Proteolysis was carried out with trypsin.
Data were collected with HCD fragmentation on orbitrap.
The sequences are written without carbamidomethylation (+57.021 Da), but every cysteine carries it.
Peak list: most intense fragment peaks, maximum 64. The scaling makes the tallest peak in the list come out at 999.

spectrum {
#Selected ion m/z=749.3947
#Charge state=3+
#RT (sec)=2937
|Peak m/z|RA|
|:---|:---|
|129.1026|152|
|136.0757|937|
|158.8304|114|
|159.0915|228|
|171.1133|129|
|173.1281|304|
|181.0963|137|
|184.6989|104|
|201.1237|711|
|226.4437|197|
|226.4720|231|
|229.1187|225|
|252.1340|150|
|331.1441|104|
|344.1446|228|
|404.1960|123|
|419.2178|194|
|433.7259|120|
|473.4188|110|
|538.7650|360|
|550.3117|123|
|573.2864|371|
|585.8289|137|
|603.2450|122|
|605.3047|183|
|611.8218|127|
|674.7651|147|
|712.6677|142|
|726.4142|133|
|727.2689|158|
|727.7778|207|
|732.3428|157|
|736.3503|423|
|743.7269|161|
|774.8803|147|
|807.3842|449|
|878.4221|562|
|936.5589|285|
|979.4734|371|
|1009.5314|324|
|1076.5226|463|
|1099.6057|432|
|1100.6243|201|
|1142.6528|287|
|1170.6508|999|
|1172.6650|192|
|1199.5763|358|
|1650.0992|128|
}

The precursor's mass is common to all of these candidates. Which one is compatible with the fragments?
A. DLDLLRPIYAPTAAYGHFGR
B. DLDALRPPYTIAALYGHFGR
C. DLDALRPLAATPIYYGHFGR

It's A: DLDLLRPIYAPTAAYGHFGR.

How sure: 99%
Peak assignments: 1170.6508 is b10, 136.0757 is Y immonium, 201.1237 is a2, 878.4221 is y8, 1076.5226 is y10, 807.3842 is y7, 1099.6057 is b9, 736.3503 is y6, 573.2864 is y5, 979.4734 is y9, 538.7650 is y10^2+, 1009.5314 is y18^2+, 1142.6528 is a10, 936.5589 is b8, 344.1446 is b3, 229.1187 is b2, 743.7269 is precursor-NH3^3+, 585.8289 is b10^2+, 726.4142 is b6, 550.3117 is b9^2+, 404.1960 is y7^2+